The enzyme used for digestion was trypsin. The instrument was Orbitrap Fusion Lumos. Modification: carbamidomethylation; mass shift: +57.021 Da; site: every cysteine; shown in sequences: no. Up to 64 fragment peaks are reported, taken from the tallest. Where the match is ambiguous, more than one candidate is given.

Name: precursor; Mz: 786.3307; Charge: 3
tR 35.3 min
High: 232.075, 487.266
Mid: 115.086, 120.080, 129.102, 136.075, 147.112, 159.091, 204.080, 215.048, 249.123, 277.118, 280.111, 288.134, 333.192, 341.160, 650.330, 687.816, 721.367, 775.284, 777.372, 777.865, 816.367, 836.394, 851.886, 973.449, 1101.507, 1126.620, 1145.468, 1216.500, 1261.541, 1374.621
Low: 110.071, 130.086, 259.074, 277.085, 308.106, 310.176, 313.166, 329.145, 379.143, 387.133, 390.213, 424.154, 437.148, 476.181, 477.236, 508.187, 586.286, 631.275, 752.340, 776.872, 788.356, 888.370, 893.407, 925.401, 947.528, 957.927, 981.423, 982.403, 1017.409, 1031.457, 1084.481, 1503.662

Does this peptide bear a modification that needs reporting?
Yes. Reportable: oxidation on M5.

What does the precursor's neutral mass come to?
Result 2355.970 Da; calc: (m/z − 1.00728) × 3.

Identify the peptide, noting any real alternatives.
ACFEM[Oxidation]AGAEICQHDAYPGWK
Match confidence: firm

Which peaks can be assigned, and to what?
487.27 [y4], 232.08 [b2], 120.08 [immonium F], 1261.54 [y10], 816.37 [y14^2], 159.09 [immonium W], 973.45 [y8], 204.08 [a2], 147.11 [y1], 851.89 [y15^2], 277.12 [int. FE], 129.10 [y1-18], 280.11 [int. CF-28], 836.39 [y7], 136.08 [immonium Y], 721.37 [y6], 1374.62 [y11], 1101.51 [y9], 650.33 [y5], 687.82 [y11^2], 341.16 [int. PGW], 333.19 [y2], 249.12 [int. FE-28], 130.09 [y1-17], 424.15 [int. FEM[Oxidation]], 379.14 [b3], 925.40 [y16^2], 1503.66 [y12], 390.21 [y3], 752.34 [y12^2], 110.07 [immonium H], 893.41 [y16-64^2], 631.28 [y10^2], 508.19 [b4], 259.07 [int. EM[Oxidation]-18], 308.11 [int. CF], 329.15 [int. AGAE], 437.15 [int. CFE], 277.09 [int. EM[Oxidation]], 1084.48 [y9-17]

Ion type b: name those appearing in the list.
b2, b3 and b4.

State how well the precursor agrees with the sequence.
The calculated m/z is 786.3310, so the error is -0.4 ppm.

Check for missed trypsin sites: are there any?
Missed sites: 0.

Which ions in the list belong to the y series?
y1, y2, y3, y4, y5, y6, y7, y8, y9, y10, y11, y12, y14, y15 and y16.